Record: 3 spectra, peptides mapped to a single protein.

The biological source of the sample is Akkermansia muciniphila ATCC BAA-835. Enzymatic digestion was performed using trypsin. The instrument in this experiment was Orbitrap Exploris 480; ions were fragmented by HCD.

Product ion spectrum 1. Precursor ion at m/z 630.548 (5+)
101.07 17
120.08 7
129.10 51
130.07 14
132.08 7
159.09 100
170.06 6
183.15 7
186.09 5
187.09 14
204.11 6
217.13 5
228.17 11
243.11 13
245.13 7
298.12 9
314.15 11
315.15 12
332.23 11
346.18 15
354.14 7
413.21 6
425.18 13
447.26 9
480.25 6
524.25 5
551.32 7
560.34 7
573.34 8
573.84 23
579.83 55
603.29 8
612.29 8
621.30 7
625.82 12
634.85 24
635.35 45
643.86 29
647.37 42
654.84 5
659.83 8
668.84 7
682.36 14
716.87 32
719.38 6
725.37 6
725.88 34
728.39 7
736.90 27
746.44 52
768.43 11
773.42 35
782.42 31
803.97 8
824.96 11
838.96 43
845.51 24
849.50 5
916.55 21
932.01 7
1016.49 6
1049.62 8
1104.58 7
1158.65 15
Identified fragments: [(332.23, "y3"), (447.26, "y4"), (560.34, "y5"), (647.37, "y6"), (746.44, "y7"), (845.51, "y8"), (916.55, "y9"), (551.32, "y11^2+"), (1158.65, "y12"), (579.83, "y12^2+"), (643.86, "y13^2+"), (736.90, "y14^2+"), (228.17, "b2"), (573.34, "b5"), (625.82, "b11^2+"), (682.36, "b12^2+"), (725.88, "b13^2+"), (782.42, "b14^2+"), (838.96, "b15^2+"), (932.01, "b16^2+"), (129.10, "y1-H2O"), (634.85, "y13-H2O^2+"), (635.35, "y13-NH3^2+"), (728.39, "y14-NH3^2+"), (716.87, "b13-H2O^2+"), (773.42, "b14-H2O^2+"), (186.09, "internal-QG"), (217.13, "internal-PF-CO"), (243.11, "internal-QGG"), (245.13, "internal-PF"), (314.15, "internal-GGQA"), (315.15, "internal-WQ"), (346.18, "internal-PFT"), (101.07, "immonium Q"), (120.08, "immonium F"), (159.09, "immonium W")]
Interpretation: KVPFTPGAWHEISLLWQGGQAVVSLDGKK
Reliability: 99%

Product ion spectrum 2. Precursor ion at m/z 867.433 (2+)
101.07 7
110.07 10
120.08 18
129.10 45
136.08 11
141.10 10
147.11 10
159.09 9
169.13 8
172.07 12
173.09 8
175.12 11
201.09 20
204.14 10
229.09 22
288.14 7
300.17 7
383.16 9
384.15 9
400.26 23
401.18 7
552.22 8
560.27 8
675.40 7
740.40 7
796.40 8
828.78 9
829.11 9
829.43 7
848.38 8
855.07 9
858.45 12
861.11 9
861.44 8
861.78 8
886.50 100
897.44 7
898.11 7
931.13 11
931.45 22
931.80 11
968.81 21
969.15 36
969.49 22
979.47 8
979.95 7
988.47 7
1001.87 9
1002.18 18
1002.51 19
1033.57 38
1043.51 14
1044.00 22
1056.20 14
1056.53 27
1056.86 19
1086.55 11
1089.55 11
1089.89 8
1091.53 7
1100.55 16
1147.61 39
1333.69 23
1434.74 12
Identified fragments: [(147.11, "y1"), (675.40, "y7"), (886.50, "y9"), (1033.57, "y10"), (1147.61, "y11"), (1333.69, "y12"), (1434.74, "y13"), (172.07, "b2"), (229.09, "b3"), (401.18, "b5"), (848.38, "b8"), (129.10, "y1-H2O"), (383.16, "b5-H2O"), (384.15, "b5-NH3"), (120.08, "immonium F"), (159.09, "immonium W")]
Interpretation: NGGATWNFPNGTTGLVK
Reliability: 99%

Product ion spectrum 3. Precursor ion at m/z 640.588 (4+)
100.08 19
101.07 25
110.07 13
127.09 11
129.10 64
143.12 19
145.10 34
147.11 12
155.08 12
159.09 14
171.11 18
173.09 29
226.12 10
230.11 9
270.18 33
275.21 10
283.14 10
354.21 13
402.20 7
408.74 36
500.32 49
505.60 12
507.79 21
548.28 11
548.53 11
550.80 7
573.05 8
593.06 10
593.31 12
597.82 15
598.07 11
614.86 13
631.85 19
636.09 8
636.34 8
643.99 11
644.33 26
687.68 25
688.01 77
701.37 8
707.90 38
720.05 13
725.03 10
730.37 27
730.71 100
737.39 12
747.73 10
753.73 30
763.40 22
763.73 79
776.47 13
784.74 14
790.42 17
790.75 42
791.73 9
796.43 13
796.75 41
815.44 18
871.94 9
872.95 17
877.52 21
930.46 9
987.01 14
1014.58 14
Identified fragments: [(147.11, "y1"), (275.21, "y2"), (500.32, "y4"), (776.47, "y6"), (877.52, "y7"), (1014.58, "y8"), (507.79, "y8^2+"), (614.86, "y10^2+"), (707.90, "y11^2+"), (872.95, "y14^2+"), (987.01, "y16^2+"), (720.05, "y18^3+"), (753.73, "y19^3+"), (796.43, "y20^3+"), (173.09, "b2"), (402.20, "b4"), (930.46, "b9"), (129.10, "y1-H2O"), (763.40, "y12-NH3^2+"), (155.08, "b2-H2O"), (283.14, "b3-H2O"), (145.10, "a2"), (636.09, "parent-H2O^4+"), (636.34, "parent-NH3^4+"), (354.21, "internal-PQK"), (101.07, "immonium Q"), (110.07, "immonium H"), (159.09, "immonium W")]
Interpretation: ATQTGKDLDSQWTIHTYIPQKK
Reliability: 99%

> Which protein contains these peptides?
exo-alpha-sialidase (Amuc_1547, B2ULI1).

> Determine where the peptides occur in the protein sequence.
ATQTGKDLDSQWTIHTYIPQKK (388-409), NGGATWNFPNGTTGLVK (455-471), KVPFTPGAWHEISLLWQGGQAVVSLDGKK (527-555).

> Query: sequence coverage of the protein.
Sequence coverage is 11% (68 of 595 residues).